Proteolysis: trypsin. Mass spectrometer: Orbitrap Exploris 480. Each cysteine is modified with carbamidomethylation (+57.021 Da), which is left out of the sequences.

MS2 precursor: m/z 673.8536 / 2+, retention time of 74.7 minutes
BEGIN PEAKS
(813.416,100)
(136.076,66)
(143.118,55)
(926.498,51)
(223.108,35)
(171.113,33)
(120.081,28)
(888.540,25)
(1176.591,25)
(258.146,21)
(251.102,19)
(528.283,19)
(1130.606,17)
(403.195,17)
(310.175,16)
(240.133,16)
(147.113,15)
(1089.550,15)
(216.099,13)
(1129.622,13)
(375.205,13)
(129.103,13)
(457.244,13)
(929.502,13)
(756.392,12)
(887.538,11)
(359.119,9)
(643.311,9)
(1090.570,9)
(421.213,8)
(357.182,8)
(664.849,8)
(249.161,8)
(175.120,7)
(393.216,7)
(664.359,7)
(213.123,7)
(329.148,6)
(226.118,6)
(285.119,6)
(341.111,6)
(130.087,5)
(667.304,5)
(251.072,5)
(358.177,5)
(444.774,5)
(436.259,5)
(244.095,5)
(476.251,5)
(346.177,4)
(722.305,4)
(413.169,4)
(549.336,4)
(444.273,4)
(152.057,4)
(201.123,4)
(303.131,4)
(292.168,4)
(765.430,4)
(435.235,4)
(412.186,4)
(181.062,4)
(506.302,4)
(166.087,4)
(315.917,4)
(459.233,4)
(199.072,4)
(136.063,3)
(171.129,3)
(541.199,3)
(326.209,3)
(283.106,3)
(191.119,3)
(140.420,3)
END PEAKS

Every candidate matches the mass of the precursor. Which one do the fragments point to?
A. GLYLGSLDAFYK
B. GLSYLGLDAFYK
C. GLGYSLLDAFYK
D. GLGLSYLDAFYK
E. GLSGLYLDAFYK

It's B: GLSYLGLDAFYK. Matching the b and y ions to the spectrum gives 8 for A, 13 for B, 9 for C, 8 for D and 10 for E.

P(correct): 99%
Labelled peaks: 147.113 [y(1)]; 310.175 [y(2)]; 457.244 [y(3)]; 528.283 [y(4)]; 643.311 [y(5)]; 756.392 [y(6)]; 813.416 [y(7)]; 926.498 [y(8)]; 1089.550 [y(9)]; 1176.591 [y(10)]; 171.113 [b(2)]; 258.146 [b(3)]; 421.213 [b(4)]; 129.103 [y(1)-H2O]; 130.087 [y(1)-NH3]; 292.168 [y(2)-H2O]; 240.133 [b(3)-H2O]; 403.195 [b(4)-H2O]; 143.118 [a(2)]; 664.849 [p-H2O++]; 201.123 [internal-LS]; 223.108 [internal-SY-CO]; 251.102 [internal-SY]; 120.081 [immonium F]; 136.076 [immonium Y]